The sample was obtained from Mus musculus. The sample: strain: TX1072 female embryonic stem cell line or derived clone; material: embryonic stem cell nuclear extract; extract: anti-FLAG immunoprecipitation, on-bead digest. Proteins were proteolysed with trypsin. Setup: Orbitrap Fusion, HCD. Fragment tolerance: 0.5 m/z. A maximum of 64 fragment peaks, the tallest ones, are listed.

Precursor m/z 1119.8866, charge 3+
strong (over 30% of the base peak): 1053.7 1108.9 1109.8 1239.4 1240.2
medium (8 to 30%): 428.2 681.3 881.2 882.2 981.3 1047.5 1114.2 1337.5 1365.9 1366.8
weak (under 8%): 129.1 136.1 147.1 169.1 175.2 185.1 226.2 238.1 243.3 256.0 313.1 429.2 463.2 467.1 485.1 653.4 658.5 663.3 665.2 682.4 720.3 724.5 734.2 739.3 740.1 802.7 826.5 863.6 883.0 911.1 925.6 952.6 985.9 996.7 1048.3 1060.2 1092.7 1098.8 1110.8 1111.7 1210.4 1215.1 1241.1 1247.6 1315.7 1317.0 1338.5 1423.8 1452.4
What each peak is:
1239.4 y24^2+
1108.9 y22^2+
881.2 y17^2+
1365.9 y27^2+
1114.2 precursor-H2O^3+
1047.5 y32-H2O^3+ or y32-NH3^3+
428.2 a5
1337.5 y26^2+
724.5 y14^2+
996.7 y20^2+
136.1 Y immonium
147.1 y1
129.1 y1-H2O
665.2 y7
Best hit: AEPSAGDGPVPYPQSSGSLIMPRPN[Deamidated]SVAATSSTK
P(correct): 35%
Other possibilities: AEPSAGDGPVPYPQ[Deamidated]SSGSLIMPRPNSVAATSSTK (20%); AEPSAGDGPVPYPQSSGSLIMPRPNSVAATSSTK as its M+1 isotope (10%)
Observed mass: 3356.638 Da